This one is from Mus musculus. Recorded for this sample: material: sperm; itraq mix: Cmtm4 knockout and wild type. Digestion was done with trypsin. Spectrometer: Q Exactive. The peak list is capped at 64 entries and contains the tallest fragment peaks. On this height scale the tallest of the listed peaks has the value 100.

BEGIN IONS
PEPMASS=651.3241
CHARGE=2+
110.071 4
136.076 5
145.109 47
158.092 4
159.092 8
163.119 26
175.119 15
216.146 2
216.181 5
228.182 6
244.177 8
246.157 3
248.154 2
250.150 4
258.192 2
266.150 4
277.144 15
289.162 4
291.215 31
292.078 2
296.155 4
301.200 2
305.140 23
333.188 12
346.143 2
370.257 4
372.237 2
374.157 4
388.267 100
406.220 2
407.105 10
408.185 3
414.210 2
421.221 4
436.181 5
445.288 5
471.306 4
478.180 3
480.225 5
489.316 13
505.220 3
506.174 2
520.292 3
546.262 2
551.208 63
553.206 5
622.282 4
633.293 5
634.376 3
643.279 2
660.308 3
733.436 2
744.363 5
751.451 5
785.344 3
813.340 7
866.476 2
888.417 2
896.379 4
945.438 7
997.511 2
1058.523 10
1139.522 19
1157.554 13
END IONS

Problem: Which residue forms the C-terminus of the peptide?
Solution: Lysine (K)

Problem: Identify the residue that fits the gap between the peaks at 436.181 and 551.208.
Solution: Measured gap 115.027 versus residue mass 115.027: a match to aspartate (D).

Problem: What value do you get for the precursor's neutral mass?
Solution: From (m/z − 1.00728) × 2 we get 1300.634 Da.

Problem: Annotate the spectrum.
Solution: 388.27 (y2), 551.21 (b3), 145.11 (tag ion), 291.22 (y1), 305.14 (b1), 277.14 (a1), 489.32 (y3), 813.34 (b5), 136.08 (imm(Y)), 436.18 (b2), 751.45 (y5), 370.26 (y2-H2O), 471.31 (y3-H2O), 896.38 (b6-H2O), 785.34 (a5), 408.19 (a2), 866.48 (y6), 346.14 (int(MDV)), 997.51 (y7), 733.44 (y5-H2O)

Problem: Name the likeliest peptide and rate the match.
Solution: [iTRAQ4plex]-C[Carbamidomethyl]MDVYTPK[iTRAQ4plex]
Posterior probability: 99%

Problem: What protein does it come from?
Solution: Casein kinase II subunit beta (Csnk2b, P67871), residues 140 to 147 (other genes whose proteins hold it: 1).

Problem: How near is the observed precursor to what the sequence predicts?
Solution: Theory gives m/z 651.3272; the error is then -4.8 ppm.

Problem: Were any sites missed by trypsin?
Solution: The peptide contains none.